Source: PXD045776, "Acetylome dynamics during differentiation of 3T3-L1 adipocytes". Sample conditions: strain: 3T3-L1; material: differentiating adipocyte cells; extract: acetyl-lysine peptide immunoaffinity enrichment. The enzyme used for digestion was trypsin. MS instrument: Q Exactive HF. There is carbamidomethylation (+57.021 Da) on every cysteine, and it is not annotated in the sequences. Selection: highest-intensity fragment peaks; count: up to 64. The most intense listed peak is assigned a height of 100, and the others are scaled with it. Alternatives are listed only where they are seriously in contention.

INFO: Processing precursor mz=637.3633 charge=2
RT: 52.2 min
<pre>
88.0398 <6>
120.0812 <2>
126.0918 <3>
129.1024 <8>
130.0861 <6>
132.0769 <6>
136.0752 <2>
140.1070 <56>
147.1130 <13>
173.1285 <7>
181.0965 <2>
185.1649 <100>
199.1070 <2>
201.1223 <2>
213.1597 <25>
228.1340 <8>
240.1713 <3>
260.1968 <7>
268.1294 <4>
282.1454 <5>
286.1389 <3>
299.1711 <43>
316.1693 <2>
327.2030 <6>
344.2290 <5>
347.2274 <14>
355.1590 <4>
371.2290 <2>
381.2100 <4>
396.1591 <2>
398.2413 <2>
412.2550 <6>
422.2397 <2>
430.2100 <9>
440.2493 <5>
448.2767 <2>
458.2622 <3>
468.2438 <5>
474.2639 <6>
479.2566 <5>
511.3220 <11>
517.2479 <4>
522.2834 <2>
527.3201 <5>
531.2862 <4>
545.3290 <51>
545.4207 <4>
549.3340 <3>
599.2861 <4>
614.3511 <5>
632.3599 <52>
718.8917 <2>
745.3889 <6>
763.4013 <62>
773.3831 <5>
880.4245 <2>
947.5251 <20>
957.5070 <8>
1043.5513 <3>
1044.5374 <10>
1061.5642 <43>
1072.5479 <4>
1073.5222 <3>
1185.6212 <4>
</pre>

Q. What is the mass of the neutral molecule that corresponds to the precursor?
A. 1272.712 Da, where the mass equals 2 times (m/z − 1.00728).

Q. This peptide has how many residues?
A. Length: 11 residues.

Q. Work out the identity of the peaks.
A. 147.1130 (y1), 260.1968 (y2), 347.2274 (y3), 448.2767 (y4), 545.3290 (y5), 632.3599 (y6), 763.4013 (y7), 947.5251 (y8), 474.2639 (y8++), 1061.5642 (y9), 531.2862 (y9++), 213.1597 (b2), 327.2030 (b3), 511.3220 (b4), 129.1024 (y1-H2O), 130.0861 (y1-NH3), 527.3201 (y5-H2O), 614.3511 (y6-H2O), 745.3889 (y7-H2O), 1043.5513 (y9-H2O), 1044.5374 (y9-NH3), 522.2834 (y9-H2O++), 185.1649 (a2), 173.1285 (int SL-CO), 181.0965 (int PT-H2O), 199.1070 (int PT), 201.1223 (int SL), 228.1340 (int IN), 268.1294 (int SPT-H2O), 286.1389 (int SPT), 299.1711 (int NK[Propionyl]), 316.1693 (int K[Propionyl]M), 412.2550 (int INK[Propionyl]), 430.2100 (int NK[Propionyl]M)

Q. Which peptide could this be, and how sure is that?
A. VINK[Propionyl]MSPTSLK
Confidence: fairly high
Other possibilities: none